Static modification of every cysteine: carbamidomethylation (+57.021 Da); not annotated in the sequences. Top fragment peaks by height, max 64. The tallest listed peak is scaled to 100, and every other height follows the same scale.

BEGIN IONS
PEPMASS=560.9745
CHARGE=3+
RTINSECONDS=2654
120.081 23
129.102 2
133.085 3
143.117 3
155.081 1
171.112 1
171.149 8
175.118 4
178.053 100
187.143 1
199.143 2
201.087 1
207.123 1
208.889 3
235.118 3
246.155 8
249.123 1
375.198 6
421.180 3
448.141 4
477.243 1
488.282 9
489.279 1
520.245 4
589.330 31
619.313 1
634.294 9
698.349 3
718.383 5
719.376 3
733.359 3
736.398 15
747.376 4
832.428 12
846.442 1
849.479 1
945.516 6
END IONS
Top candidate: VVPHGEVNLFTLEAR - 99%
Theoretical neutral mass: 1679.8995 Da
Precursor error: +1.3 ppm
Bonds covered: 10 of 14
Source protein: Homogentisate 1,2-dioxygenase (RAM_00795, A0A9R0U5L6)
Residues: 159-173
Species: Amycolatopsis mediterranei
Measured neutral mass: 1679.902 Da
Order taken from the database: P3-E6
Peak assignments: 120.08 immonium F, 171.15 a(2)+, 175.12 y(1)+, 199.14 b(2)+, 201.09 int EA, 207.12 int PH-CO, 235.12 int PH, 246.16 y(2)+, 249.12 int FT, 375.20 y(3)+, 421.18 int PHGE, 488.28 y(4)+, 589.33 y(5)+, 619.31 b(6)+, 634.29 int PHGEVN, 718.38 b(7)+, 719.38 y(6)-NH3+, 736.40 y(6)+, 832.43 b(8)+, 849.48 y(7)+, 945.52 b(9)+

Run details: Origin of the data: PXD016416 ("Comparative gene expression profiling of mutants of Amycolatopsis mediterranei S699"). The sample is from Amycolatopsis mediterranei S699. Sample conditions: material: cells. The protein sample was treated with trypsin for digestion. Instrument of acquisition: Q Exactive.